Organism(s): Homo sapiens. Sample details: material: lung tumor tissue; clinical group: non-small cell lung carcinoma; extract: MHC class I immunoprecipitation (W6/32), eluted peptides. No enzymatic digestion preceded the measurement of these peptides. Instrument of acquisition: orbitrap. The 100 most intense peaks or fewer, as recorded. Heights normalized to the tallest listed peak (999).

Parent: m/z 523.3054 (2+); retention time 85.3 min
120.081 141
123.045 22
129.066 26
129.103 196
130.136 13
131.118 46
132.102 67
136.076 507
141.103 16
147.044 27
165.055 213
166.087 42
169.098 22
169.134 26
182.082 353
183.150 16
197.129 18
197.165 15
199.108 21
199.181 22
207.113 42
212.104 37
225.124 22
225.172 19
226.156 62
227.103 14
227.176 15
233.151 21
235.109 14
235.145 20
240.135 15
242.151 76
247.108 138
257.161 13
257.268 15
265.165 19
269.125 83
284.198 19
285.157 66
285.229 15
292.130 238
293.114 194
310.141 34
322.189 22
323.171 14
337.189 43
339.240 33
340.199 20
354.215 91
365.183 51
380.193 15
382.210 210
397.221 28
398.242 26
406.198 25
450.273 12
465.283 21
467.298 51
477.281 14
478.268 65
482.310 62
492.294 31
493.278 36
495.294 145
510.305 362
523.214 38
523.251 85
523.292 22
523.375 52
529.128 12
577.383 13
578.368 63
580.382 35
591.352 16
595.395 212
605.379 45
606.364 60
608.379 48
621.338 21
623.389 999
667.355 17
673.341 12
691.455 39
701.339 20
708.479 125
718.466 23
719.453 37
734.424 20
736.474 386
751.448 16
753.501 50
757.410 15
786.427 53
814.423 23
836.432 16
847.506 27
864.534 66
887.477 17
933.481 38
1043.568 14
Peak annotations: y1+ +Y (182.082), y2+ +Q (310.141), b2+ +KP (226.156), b3+ +N (340.199), b4+ +G (397.221), b5+ +L (510.305), b6+ +I (623.389), b7+ +L (736.474), b8+ +Q (864.534), y2-H2O+ (292.130), y2-NH3+ (293.114), y3-NH3+ (406.198), b3-H2O+ (322.189), b3-NH3+ (323.171), b4-NH3+ (380.193), b5-H2O+ (492.294), b5-NH3+ (493.278), b6-H2O+ (605.379), b6-NH3+ (606.364), b7-H2O+ (718.466), b7-NH3+ (719.453), b8-NH3+ (847.506), a5+ (482.310), a6+ (595.395), a7+ (708.479), internal-LI-CO (199.181), internal-PN (212.104), internal-LI (227.176), internal-LQ (242.151), internal-PNG (269.125), internal-GLI (284.198), internal-NGL (285.157), internal-PNGL (382.210), internal-NGLI (398.242), internal-PNGLI (495.294), internal-PNGLIL (608.379), immonium Y (136.076)
Putative IDs:
- KPNGLILQY [very strong]
Molecular formula: C49H80N12O13
Theoretical neutral mass: 1044.5968 Da
Error: -0.5 ppm
Share of listed intensity explained: 66%
Measured neutral mass: 1044.596 Da
Order taken from the database: K1-P2